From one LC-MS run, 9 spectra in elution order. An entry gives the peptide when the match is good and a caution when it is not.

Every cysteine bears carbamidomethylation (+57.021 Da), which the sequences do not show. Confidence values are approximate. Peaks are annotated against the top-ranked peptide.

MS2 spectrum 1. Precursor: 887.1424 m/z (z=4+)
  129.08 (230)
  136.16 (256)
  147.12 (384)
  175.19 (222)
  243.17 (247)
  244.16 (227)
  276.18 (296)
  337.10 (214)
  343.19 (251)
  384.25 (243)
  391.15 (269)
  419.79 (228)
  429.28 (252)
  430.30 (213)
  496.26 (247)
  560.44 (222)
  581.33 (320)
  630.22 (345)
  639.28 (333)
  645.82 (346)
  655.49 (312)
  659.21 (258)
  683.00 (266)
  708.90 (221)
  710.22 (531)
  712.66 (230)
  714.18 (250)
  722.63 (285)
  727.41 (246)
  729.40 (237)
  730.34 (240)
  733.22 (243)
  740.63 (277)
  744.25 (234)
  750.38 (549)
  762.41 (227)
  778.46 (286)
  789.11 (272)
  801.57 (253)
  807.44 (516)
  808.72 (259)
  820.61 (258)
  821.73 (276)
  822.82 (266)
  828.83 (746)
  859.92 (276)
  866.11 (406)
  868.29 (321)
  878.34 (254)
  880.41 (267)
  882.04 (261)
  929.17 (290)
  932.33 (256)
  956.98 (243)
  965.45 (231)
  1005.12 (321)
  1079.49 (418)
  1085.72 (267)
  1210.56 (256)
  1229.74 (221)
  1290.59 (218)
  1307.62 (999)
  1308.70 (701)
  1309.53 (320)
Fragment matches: [(175.19, "y_1"), (750.38, "y_7"), (807.44, "y_8"), (878.34, "y_9"), (965.45, "y_10"), (1079.49, "y_11"), (1210.56, "y_12"), (1307.62, "y_13"), (630.22, "b_5"), (384.25, "b_6^2"), (880.41, "b_7"), (882.04, "b_15^2"), (343.19, "y_3-18"), (1290.59, "b_22^2 or y_13-17"), (136.16, "imm. Y"), (1308.70, "y_13 M+1")]
ID: HYEEAHISTS[Phospho]PNTTNM[Oxidation]SQIPMNSAGNTSSSVR as its M+1 isotope
Probability correct: 0.50
Lower-ranked matches: HY[Phospho]EEAHISTSPNTTNM[Oxidation]SQIPMNSAGNTSSSVR as its M+1 isotope, 0.10; HYEEAHIS[Phospho]TSPNTTNM[Oxidation]SQIPMNSAGNTSSSVR as its M+1 isotope, 0.10; HYEEAHIST[Phospho]SPNTTNM[Oxidation]SQIPMNSAGNTSSSVR as its M+1 isotope, 0.05
Positional isomers that this scan does not fully resolve.

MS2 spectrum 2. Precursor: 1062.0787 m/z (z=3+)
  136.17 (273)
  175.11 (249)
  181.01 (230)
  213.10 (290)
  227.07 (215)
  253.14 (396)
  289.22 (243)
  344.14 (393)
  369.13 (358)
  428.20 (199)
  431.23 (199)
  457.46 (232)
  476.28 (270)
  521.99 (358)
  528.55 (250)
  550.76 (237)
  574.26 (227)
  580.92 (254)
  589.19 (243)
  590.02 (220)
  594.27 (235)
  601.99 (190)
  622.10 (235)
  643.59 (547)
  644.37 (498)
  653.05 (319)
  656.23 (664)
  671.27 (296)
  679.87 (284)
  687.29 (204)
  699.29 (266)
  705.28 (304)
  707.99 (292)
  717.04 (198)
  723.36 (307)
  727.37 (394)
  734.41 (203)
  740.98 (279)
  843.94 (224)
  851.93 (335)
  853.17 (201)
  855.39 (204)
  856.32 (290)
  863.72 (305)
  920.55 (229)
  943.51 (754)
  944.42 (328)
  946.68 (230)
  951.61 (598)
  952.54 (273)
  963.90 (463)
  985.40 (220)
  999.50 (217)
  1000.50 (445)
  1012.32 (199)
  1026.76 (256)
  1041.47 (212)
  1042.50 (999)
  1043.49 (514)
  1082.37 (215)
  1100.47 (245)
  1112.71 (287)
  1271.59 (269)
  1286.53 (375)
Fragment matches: [(175.11, "y_1"), (369.13, "y_3"), (656.23, "y_6"), (727.37, "y_7"), (856.32, "y_8"), (943.51, "y_9"), (1042.50, "y_10"), (521.99, "y_10^2"), (1271.59, "y_12"), (1112.71, "y_21^2"), (476.28, "b_4"), (843.94, "y_16-18^2"), (136.17, "imm. Y"), (944.42, "y_9 M+1"), (1043.49, "y_10 M+1")]
ID: SCNNDDSS[Phospho]PYTASSMNTNDVSEAGTEGHR as its M+1 isotope
Probability correct: 0.30
Lower-ranked matches: SCNNDDSSPYTASS[Phospho]MNTNDVSEAGTEGHR as its M+1 isotope, 0.20; SCNNDDSSPYTASSMNT[Phospho]NDVSEAGTEGHR as its M+1 isotope, 0.15; S[Phospho]CNNDDSSPYTASSMNTNDVSEAGTEGHR as its M+1 isotope, 0.05
Positional isomers that this scan does not fully resolve.

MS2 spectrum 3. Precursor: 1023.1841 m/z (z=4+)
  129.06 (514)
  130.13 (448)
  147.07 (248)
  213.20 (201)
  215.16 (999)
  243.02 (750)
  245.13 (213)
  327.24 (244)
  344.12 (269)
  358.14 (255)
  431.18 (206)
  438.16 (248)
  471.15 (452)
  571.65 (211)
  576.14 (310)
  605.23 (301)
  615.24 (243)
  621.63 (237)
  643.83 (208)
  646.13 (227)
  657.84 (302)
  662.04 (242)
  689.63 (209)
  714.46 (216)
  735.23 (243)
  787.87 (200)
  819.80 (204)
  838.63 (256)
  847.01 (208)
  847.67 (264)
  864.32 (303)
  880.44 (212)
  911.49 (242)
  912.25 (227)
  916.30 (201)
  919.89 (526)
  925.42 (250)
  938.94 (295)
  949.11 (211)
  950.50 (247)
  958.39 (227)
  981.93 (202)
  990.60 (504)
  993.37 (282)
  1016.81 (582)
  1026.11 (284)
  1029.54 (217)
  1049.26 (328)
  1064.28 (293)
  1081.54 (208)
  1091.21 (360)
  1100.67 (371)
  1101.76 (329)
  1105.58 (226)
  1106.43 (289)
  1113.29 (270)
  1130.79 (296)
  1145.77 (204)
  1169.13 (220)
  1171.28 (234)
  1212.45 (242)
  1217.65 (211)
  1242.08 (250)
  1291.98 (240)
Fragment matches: [(147.07, "y_1"), (576.14, "y_5"), (990.60, "y_9"), (1105.58, "y_10"), (243.02, "b_2"), (471.15, "b_4"), (129.06, "y_1-18"), (215.16, "a_2"), (938.94, "b_16^2 or y_24^3")]
ID: ELVEDADDEKMDIDEEEM[Oxidation]LS[Phospho]DIDAHDANNDVDSKK as its M+1 isotope
Probability correct: 0.80
Lower-ranked matches: ELVEDADDEKM[Oxidation]DIDEEEMLS[Phospho]DIDAHDANNDVDSKK as its M+1 isotope, 0.15
Positional isomers that this scan does not fully resolve.
Organism: Saccharomyces cerevisiae

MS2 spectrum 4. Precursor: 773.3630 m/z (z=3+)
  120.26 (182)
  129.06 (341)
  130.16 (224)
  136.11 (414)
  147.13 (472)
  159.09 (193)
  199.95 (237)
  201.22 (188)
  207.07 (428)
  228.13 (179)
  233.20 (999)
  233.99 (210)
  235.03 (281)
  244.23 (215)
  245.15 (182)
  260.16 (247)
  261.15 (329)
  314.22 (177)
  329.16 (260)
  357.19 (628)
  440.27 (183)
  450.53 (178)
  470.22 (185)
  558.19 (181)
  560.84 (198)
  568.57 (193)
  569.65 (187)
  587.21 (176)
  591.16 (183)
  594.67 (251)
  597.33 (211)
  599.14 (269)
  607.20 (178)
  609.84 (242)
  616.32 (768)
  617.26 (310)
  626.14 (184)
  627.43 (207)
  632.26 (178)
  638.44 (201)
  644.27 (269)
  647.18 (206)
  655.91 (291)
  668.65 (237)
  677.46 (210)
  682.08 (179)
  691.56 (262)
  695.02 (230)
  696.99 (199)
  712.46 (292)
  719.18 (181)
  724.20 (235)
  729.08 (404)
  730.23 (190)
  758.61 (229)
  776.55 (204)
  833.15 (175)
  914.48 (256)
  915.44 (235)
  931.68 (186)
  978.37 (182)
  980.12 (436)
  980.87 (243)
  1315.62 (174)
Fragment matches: [(147.13, "y_1"), (260.16, "y_2"), (616.32, "y_6"), (607.20, "y_11^2"), (724.20, "y_19^3"), (261.15, "b_2"), (129.06, "y_1-18"), (914.48, "y_9-17"), (980.12, "y_18-98^2"), (470.22, "b_4-18"), (587.21, "b_10-98^2"), (627.43, "b_10-18^2"), (233.20, "a_2"), (357.19, "b_3-18 or y_3-18"), (617.26, "y_6 M+1")]
ID: FLNINRVCSS[Phospho]DSDLPGSDIK as its M+1 isotope
Probability correct: 0.55
Lower-ranked matches: FLNINRVCS[Phospho]SDSDLPGSDIK as its M+1 isotope, 0.35; FLNINRVCSSDS[Phospho]DLPGSDIK as its M+1 isotope, 0.10
Positional isomers that this scan does not fully resolve.
Organism: Saccharomyces cerevisiae

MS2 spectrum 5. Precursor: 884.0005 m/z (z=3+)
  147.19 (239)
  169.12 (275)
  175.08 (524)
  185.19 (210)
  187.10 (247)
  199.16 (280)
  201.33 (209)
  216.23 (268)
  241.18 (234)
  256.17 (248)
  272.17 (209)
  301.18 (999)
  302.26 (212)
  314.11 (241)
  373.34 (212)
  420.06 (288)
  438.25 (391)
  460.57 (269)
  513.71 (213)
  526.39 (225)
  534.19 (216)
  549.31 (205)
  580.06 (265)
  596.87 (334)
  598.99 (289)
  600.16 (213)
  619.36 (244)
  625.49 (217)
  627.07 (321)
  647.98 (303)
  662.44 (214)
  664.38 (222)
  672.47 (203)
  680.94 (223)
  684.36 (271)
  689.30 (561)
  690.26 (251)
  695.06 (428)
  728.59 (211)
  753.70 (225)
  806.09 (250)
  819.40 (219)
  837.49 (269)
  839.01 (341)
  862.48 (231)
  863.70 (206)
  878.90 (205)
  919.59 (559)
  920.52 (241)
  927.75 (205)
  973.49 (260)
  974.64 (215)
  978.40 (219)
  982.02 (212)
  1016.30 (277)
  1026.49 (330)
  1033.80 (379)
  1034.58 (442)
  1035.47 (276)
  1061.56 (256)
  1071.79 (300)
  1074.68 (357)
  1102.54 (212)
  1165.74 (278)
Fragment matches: [(147.19, "y_1"), (301.18, "y_3"), (438.25, "y_4"), (664.38, "y_6"), (862.48, "y_8"), (919.59, "y_9"), (1034.58, "y_10"), (647.98, "y_12^2"), (187.10, "y_2-17"), (1074.68, "y_19-98^2"), (272.17, "b_3-18"), (175.08, "a_2"), (920.52, "y_9 M+1"), (1035.47, "y_10 M+1")]
ID: DSSNS[Phospho]EDS[Phospho]EDEEMDGPTLLHPGK as its M+1 isotope
Probability correct: 0.40
Lower-ranked matches: DS[Phospho]SNSEDS[Phospho]EDEEMDGPTLLHPGK as its M+1 isotope, 0.15; DS[Phospho]SNS[Phospho]EDSEDEEMDGPTLLHPGK as its M+1 isotope, 0.10; DSS[Phospho]NSEDS[Phospho]EDEEMDGPTLLHPGK as its M+1 isotope, 0.10
Positional isomers that this scan does not fully resolve.

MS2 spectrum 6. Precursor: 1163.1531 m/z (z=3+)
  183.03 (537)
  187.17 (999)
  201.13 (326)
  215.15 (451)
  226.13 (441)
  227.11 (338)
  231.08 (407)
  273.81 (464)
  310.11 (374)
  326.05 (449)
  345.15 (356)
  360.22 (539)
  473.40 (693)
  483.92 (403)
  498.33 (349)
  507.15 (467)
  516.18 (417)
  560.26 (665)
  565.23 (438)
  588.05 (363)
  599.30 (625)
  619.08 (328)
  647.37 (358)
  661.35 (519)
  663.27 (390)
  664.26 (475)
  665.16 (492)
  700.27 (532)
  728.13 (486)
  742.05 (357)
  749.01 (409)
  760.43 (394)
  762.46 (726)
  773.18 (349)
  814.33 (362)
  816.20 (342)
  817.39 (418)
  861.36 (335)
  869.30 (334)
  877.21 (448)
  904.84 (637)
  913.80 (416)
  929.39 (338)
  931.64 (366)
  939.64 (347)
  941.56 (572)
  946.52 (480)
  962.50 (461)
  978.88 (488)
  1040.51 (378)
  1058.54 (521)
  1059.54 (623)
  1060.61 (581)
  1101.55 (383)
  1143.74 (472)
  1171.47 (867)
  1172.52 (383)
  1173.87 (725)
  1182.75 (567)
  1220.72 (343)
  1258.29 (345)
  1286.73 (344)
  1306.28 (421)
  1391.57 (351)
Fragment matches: [(360.22, "y_3"), (473.40, "y_4"), (560.26, "y_5"), (661.35, "y_6"), (762.46, "y_7"), (877.21, "y_8"), (814.33, "b_7"), (929.39, "b_8"), (1058.54, "b_9"), (1171.47, "b_10"), (946.52, "y_9-98"), (1172.52, "b_10 M+1")]
ID: IAHTEFDDELFTEDDGYNSQDS[Phospho]DTTSLNAR as its M+1 isotope
Probability correct: 0.65
Lower-ranked matches: IAHTEFDDELFTEDDGYNS[Phospho]QDSDTTSLNAR as its M+1 isotope, 0.15; IAHTEFDDELFT[Phospho]EDDGYNSQDSDTTSLNAR as its M+1 isotope, 0.05
Positional isomers that this scan does not fully resolve.
Organism: Saccharomyces cerevisiae

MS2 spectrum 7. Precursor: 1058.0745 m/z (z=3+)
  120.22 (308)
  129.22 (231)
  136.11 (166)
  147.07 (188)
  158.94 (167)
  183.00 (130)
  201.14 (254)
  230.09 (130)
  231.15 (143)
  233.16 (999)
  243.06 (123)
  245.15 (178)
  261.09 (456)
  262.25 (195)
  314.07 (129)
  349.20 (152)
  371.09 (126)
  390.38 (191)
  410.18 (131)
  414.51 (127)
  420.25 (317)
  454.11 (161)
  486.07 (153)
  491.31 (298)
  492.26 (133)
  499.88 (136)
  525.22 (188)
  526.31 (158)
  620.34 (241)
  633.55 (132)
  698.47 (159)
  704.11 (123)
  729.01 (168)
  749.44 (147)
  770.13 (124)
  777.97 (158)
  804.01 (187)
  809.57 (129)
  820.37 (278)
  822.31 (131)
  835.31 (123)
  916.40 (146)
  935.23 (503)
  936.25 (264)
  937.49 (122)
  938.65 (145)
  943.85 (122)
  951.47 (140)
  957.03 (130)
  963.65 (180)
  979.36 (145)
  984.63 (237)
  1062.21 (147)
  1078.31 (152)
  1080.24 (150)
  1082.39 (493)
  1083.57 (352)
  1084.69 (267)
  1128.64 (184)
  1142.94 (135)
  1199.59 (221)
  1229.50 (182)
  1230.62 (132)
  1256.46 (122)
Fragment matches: [(147.07, "y_1"), (349.20, "y_3"), (420.25, "y_4"), (491.31, "y_5"), (620.34, "y_6"), (749.44, "y_7"), (820.37, "y_8"), (935.23, "y_9"), (1082.39, "y_10"), (1229.50, "y_11"), (261.09, "b_2"), (390.38, "b_3"), (410.18, "b_7^2"), (245.15, "y_2-17"), (1256.46, "y_22-98^2"), (243.06, "b_2-18"), (233.16, "a_2"), (120.22, "imm. F"), (492.26, "y_5 M+1"), (936.25, "y_9 M+1"), (1083.57, "y_10 M+1")]
ID: FIEATKES[Phospho]DEDS[Phospho]DADEFFDAEEAASDK as its M+1 isotope
Probability correct: 0.45
Lower-ranked matches: FIEAT[Phospho]KES[Phospho]DEDSDADEFFDAEEAASDK as its M+1 isotope, 0.30; FIEAT[Phospho]KESDEDS[Phospho]DADEFFDAEEAASDK as its M+1 isotope, 0.20
Positional isomers that this scan does not fully resolve.
Organism: Saccharomyces cerevisiae

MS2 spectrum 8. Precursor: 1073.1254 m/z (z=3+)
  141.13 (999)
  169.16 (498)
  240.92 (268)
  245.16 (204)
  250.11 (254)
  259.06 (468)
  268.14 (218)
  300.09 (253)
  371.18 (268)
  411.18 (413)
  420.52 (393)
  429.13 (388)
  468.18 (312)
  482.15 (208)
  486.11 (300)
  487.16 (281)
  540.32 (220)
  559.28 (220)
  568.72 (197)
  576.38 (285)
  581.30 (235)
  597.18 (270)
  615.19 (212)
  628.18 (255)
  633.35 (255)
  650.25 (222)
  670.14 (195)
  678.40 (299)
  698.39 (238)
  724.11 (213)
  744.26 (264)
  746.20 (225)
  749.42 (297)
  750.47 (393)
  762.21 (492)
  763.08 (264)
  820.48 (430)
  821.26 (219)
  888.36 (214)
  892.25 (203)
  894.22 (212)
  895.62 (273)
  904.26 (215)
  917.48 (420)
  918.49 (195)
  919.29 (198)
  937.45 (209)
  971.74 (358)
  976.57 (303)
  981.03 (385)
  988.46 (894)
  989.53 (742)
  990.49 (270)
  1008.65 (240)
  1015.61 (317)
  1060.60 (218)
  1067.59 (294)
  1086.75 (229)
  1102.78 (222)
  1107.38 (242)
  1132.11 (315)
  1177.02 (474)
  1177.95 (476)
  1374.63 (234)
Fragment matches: [(169.16, "b_2"), (749.42, "b_7"), (917.48, "b_9"), (988.46, "b_10"), (1374.63, "b_14"), (762.21, "y_7-98"), (1067.59, "b_11-18"), (895.62, "b_18-18^2"), (141.13, "a_2"), (763.08, "y_7-98 M+1"), (918.49, "b_9 M+1")]
ID: APPPKEEPAAPTSTATNM[Oxidation]FSALMGES[Phospho]DDEE as its M+1 isotope
Probability correct: 0.60
Lower-ranked matches: APPPKEEPAAPTSTATNM[Oxidation]FS[Phospho]ALMGESDDEE as its M+1 isotope, 0.10; APPPKEEPAAPTS[Phospho]TATNM[Oxidation]FSALMGESDDEE as its M+1 isotope, 0.05
Positional isomers that this scan does not fully resolve.

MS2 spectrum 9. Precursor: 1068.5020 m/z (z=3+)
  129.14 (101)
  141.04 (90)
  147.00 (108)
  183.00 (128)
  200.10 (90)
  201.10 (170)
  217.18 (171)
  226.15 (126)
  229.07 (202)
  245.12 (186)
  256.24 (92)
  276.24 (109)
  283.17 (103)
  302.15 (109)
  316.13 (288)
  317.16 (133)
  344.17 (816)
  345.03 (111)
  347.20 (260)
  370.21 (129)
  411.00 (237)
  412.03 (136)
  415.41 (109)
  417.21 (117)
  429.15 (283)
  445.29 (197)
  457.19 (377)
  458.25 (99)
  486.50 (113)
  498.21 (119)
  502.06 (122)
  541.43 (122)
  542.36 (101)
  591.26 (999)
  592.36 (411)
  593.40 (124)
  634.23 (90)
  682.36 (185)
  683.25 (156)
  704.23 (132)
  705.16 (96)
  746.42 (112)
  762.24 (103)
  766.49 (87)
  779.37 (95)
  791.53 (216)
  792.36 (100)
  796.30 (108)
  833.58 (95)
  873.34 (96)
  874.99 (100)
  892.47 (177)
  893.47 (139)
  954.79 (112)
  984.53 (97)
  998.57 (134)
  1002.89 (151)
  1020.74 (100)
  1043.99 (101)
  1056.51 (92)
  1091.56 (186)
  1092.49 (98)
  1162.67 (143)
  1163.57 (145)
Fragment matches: [(147.00, "y_1"), (276.24, "y_2"), (347.20, "y_3"), (591.26, "y_5"), (791.53, "y_7"), (892.47, "y_8"), (1091.56, "y_10"), (1162.67, "y_11"), (229.07, "b_2"), (344.17, "b_3"), (457.19, "b_4"), (129.14, "y_1-18"), (874.99, "y_17-98^2"), (201.10, "a_2"), (316.13, "a_3"), (458.25, "b_4 M+1"), (592.36, "y_5 M+1"), (792.36, "y_7 M+1"), (1092.49, "y_10 M+1")]
ID: IDDLLDWDGPKSDTDT[Phospho]TAAAQTSLPFAEK as its M+2 isotope
Probability correct: 0.30
Lower-ranked matches: IDDLLDWDGPKSDTDTT[Phospho]AAAQTSLPFAEK as its M+2 isotope, 0.25; IDDLLDWDGPKSDT[Phospho]DTTAAAQTSLPFAEK as its M+2 isotope, 0.25; IDDLLDWDGPKS[Phospho]DTDTTAAAQTSLPFAEK as its M+2 isotope, 0.20
Positional isomers that this scan does not fully resolve.
Organism: Saccharomyces cerevisiae

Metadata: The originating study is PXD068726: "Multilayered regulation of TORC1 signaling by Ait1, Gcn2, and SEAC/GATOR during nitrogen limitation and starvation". The biological source of the sample is Saccharomyces cerevisiae. For digestion, trypsin was used. Acquisition was done on Orbitrap Fusion Lumos. Fragment masses are of low resolution, good to about 0.5 m/z.